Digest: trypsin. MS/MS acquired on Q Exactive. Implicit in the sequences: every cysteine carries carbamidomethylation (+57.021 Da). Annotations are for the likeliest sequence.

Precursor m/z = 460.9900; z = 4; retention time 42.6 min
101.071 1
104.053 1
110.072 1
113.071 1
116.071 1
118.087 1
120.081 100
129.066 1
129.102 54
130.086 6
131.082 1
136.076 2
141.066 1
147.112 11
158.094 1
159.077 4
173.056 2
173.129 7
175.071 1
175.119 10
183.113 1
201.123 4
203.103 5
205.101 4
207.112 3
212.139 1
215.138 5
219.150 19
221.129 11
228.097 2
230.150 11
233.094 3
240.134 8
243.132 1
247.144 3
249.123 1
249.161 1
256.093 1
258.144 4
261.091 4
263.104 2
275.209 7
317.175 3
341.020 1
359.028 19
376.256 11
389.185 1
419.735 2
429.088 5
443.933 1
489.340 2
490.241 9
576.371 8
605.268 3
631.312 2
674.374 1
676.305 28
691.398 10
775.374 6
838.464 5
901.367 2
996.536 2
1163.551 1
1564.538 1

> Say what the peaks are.
147.112 is y1 +K, 275.209 is y2 +K, 376.256 is y3 +T, 489.340 is y4 +L, 576.371 is y5 +S, 691.398 is y6 +D, 838.464 is y7 +F, 419.735 is y7++, 996.536 is y9 +GT, 243.132 is b2 +IE, 631.312 is b5 +KME, 129.102 is y1-H2O, 130.086 is y1-NH3, 674.374 is y6-NH3, 215.138 is a2, 389.185 is EKM internal, 104.053 is immonium M, 120.081 is immonium F

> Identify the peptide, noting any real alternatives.
IEKMEVDGTFDSLTKK 0.99
Probable co-eluting peptide: FVADWER/2 at m/z 461.72, with 175.119 is y1, 247.144 is b2, 490.241 is y3, 605.268 is y4, 676.305 is y5, 775.374 is y6